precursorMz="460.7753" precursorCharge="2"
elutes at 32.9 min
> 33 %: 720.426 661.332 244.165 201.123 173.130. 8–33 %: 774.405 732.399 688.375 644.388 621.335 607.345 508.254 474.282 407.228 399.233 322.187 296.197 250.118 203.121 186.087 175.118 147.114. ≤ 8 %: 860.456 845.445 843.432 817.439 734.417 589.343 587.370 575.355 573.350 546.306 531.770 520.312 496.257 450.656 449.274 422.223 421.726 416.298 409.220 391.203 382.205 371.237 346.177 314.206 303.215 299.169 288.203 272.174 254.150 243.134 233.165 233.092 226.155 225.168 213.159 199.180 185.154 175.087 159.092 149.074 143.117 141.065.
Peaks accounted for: y1 = 147.114, a2 = 173.130, b2 = 201.123, y2-H2O = 226.155, y2 = 244.165, b3-H2O = 296.197, b3 = 314.206, y3 = 407.228, y4 = 520.312, y5 = 607.345, y6 = 720.426
Peptide call: SLLSLYPK [near certain]
PTMs: none
Calculated mass: 919.5379 Da
Explained intensity: 46%
Bond coverage: 6 of 7
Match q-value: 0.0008
Observed mass: 919.536 Da
Residues the ladder does not order: S1-L2

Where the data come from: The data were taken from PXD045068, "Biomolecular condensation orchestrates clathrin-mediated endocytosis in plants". This one is from Arabidopsis thaliana. Experimental condition: strain: PSB-D; material: cell suspension culture. The digesting enzyme was trypsin. Instrument: Q Exactive.